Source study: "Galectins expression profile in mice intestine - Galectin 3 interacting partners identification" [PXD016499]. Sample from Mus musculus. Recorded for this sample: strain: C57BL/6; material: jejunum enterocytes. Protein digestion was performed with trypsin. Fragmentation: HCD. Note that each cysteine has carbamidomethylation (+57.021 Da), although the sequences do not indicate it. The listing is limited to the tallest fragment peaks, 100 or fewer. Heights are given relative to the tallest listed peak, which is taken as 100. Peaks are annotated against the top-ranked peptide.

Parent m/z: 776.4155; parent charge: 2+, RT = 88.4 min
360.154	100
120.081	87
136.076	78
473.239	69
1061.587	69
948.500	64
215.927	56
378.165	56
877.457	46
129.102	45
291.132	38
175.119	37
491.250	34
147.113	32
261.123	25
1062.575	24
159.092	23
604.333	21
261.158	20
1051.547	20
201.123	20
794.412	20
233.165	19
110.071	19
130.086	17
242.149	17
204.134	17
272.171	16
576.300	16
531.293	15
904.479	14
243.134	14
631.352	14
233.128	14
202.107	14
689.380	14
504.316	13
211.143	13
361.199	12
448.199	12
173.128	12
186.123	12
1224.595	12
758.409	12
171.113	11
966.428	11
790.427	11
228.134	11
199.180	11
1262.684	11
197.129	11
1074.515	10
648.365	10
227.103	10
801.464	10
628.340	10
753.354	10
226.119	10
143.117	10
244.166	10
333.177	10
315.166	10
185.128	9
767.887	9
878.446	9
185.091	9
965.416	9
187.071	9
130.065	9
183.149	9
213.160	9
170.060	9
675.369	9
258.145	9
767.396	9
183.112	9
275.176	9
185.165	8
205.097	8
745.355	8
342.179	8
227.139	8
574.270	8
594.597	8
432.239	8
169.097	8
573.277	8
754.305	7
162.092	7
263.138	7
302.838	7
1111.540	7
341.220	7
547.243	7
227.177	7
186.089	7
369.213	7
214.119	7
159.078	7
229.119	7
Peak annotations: y1 +K (147.113), y2 +G (204.134), y3 +E (333.177), y4 +D (448.199), y5 +K (576.300), y6 +L (689.380), y7 +T (790.427), y8 +S (877.457), y9 +A (948.500), y10 +L (1061.587), y10++ (531.293), y12++ +SI (631.352), b2 +[Formyl]-VY (291.132), b3 +S (378.165), b4 +I (491.250), b5 +L (604.333), b6 +A (675.369), y1-H2O (129.102), y1-NH3 (130.086), y2-H2O (186.123), y3-H2O (315.166), b3-H2O (360.154), b4-H2O (473.239), a2 (263.138), int(SI-CO) (173.128), int(SI-H2O) (183.112), int(LA) (185.128), int(EG) (187.071), int(IL-CO) (199.180), int(SI) (201.123), int(IL) (227.177), imm Y (136.076)
Hits:
- [Formyl]-VYSILASTLKDEGK | 0.90
Molecular formula: C69H114N16O24 | Cleavages seen: 12 of 13 | Measured neutral mass: 1550.816 Da | Order not shown by the fragments: V1-Y2